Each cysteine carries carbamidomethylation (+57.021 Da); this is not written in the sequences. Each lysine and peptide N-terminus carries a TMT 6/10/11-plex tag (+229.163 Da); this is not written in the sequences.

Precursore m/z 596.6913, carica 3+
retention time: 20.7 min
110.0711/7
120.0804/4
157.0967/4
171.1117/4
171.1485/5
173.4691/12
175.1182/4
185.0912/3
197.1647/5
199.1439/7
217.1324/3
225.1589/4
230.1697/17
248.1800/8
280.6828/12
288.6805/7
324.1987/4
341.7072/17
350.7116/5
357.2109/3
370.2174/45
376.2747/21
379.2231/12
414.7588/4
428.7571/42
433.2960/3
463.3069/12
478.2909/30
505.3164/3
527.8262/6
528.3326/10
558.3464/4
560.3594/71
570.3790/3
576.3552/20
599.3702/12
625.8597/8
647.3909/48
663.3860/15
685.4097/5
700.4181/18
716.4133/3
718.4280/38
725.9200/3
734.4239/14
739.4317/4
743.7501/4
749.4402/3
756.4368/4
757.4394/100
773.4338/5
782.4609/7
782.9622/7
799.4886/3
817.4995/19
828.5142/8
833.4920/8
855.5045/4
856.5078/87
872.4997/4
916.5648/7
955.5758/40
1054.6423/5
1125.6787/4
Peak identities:
376.2747 → y1 +K
463.3069 → y2 +S
576.3552 → y3 +P(+15.99)
288.6805 → y3^2
663.3860 → y4 +S
734.4239 → y5 +A
833.4920 → y6 +V
528.3326 → b4
599.3702 → b5 +A
700.4181 → b6 +T
757.4394 → b7 +G
856.5078 → b8 +V
955.5758 → b9 +V
1054.6423 → b10 +V
1125.6787 → b11 +A
558.3464 → y3-18
716.4133 → y5-18
739.4317 → b7-18
828.5142 → a8
157.0967 → int. GV
171.1117 → int. VA
171.1485 → int. VV-28
199.1439 → int. VV
357.2109 → int. TGVV
230.1697 → whole tag
Possible peptides:
1. VAGAATGVVVASP(+15.99)SK (0.75)
Measured neutral mass: 1787.052 Da

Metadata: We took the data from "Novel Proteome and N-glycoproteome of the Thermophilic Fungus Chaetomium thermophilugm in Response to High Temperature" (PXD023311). Derived from Thermochaetoides thermophila. Sample details: strain: CGMCC 3.17990; material: mycelium; medium: CCM medium; time: 3 days growth; temperature: 30, 50 and 55 °C mixed in one TMT set; fraction: 2. The digest was prepared with trypsin. Fragmentation: HCD; instrument: Q Exactive Plus.